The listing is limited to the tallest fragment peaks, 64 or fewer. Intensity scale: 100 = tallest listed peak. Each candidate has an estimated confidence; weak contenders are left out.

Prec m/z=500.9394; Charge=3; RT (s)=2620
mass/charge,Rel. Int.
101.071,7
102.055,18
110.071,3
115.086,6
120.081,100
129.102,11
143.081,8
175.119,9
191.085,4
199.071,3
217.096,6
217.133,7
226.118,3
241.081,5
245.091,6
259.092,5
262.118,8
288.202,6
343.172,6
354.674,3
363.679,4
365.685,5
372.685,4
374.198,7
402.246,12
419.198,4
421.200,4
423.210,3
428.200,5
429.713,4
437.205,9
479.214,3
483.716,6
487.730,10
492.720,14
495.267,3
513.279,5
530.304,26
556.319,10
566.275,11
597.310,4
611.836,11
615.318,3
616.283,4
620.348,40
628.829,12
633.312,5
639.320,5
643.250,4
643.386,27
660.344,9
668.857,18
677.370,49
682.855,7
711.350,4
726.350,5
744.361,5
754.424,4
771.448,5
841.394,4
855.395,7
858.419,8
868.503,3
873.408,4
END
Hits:
- FNQRSPQLQNLR: firm
Molecular formula: C64H105N23O19
Share of listed intensity explained: 62%
Bond coverage: 10 of 11
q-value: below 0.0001
Residues the ladder does not order: R4-S5
Assignments: 175.119 y1 +R | 288.202 y2 +L | 402.246 y3 +N | 530.304 y4 +Q | 643.386 y5 +L | 771.448 y6 +Q | 868.503 y7 +P | 556.319 y9^2 +RS | 620.348 y10^2 +Q | 677.370 y11^2 +N | 262.118 b2 +FN | 633.312 b5 +QRS | 365.685 b6^2 +P | 858.419 b7 +Q | 429.713 b7^2 | 513.279 y4-NH3 | 754.424 y6-NH3 | 611.836 y10-NH3^2 | 668.857 y11-NH3^2 | 245.091 b2-NH3 | 616.283 b5-NH3 | 841.394 b7-NH3 | 421.200 b7-NH3^2 | 495.267 prec-NH3^3 | 226.118 PQ internal | 101.071 imm Q | 120.081 imm F

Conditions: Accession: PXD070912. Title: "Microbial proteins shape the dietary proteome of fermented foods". The sample: material: tempeh; extract: SDS lysate, S-Trap tryptic peptides. Proteolysis: trypsin. Fragmentation: HCD; instrument: Orbitrap Exploris 480.